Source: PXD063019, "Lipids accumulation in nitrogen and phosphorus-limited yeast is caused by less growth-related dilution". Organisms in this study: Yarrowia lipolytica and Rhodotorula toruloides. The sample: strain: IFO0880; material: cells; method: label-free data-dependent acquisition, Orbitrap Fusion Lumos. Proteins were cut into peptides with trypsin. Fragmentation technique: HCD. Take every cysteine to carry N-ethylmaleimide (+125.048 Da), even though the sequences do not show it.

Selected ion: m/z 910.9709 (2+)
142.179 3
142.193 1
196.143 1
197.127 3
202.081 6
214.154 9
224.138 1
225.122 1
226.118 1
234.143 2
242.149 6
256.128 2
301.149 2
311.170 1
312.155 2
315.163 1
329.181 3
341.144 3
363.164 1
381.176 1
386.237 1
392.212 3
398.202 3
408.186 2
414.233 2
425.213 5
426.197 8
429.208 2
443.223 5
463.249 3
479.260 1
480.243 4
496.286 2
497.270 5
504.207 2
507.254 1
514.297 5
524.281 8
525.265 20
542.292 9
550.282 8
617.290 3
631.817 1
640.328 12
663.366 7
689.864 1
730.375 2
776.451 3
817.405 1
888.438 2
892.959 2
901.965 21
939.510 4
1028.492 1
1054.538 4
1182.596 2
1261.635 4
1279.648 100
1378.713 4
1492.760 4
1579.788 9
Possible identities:
#1 QLSNVPQDYILSAGTSK	99%
Modified residues: none | Chemical formula: C79H129N21O28 | Calculated monoisotopic mass: 1819.9316 Da | Error: -2.4 ppm | Explained intensity: 90% | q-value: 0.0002 | Precursor neutral mass: 1819.927 Da | Stretches of unproven order: Q1-L2, G14-T15, S16-K17
Fragment ions:
142.179 3 ?
142.193 1 ?
196.143 1 ?
197.127 3 internal VP
202.081 6 internal SN
214.154 9 a2
224.138 1 b2-H2O
225.122 1 b2-NH3
226.118 1 internal PQ
234.143 2 y2
242.149 6 b2
256.128 2 ?
301.149 2 internal SNV
311.170 1 b3-H2O
312.155 2 b3-NH3
315.163 1 internal LSN
329.181 3 b3
341.144 3 internal PQD
363.164 1 ?
381.176 1 ?
386.237 1 ?
392.212 3 y4
398.202 3 internal SNVP
408.186 2 ?
414.233 2 internal LSNV
425.213 5 b4-H2O
426.197 8 b4-NH3
429.208 2 ?
443.223 5 b4
463.249 3 y5
479.260 1 ?
480.243 4 ?
496.286 2 ?
497.270 5 ?
504.207 2 internal PQDY
507.254 1 ?
514.297 5 a5
524.281 8 b5-H2O
525.265 20 b5-NH3
542.292 9 b5
550.282 8 y6
617.290 3 internal PQDYI
631.817 1 y12-NH3++
640.328 12 y12++
663.366 7 y7
689.864 1 y13++
730.375 2 internal PQDYIL
776.451 3 y8
817.405 1 ?
888.438 2 ?
892.959 2 ?
901.965 21 precursor-H2O++
939.510 4 y9
1028.492 1 ?
1054.538 4 y10
1182.596 2 y11
1261.635 4 y12-H2O
1279.648 100 y12
1378.713 4 y13
1492.760 4 y14
1579.788 9 y15